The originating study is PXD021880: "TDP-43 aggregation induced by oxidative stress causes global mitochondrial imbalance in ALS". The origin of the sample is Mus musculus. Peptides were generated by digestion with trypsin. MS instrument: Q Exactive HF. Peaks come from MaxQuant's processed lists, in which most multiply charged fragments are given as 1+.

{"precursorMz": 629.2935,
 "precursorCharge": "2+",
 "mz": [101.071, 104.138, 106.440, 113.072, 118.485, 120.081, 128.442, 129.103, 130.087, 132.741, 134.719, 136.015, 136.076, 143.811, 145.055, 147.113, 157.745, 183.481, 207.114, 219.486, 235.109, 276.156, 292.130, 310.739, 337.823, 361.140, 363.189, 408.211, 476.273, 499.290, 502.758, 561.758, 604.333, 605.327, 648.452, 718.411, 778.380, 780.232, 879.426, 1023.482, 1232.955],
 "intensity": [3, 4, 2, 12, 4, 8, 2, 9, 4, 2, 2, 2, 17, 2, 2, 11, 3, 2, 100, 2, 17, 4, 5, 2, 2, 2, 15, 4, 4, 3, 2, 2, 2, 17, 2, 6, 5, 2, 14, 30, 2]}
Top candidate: SFGSTC[Propionamide]QLSEK
Estimated confidence: fairly confident
Precursor error: +1.4 ppm
Protein: DNA topoisomerase 2-alpha (Top2a, Q01320)
Residues: 386-396
Order not fixed by the main ion series: S1-F2
Identified fragments:
101.07: Q immonium
120.08: F immonium
129.10: y1-H2O
130.09: y1-NH3
147.11: y1
207.11: a2
235.11: b2
276.16: y2
292.13: b3
363.19: y3
476.27: y4
604.33: y5
778.38: y6
879.43: y7
1023.48: y9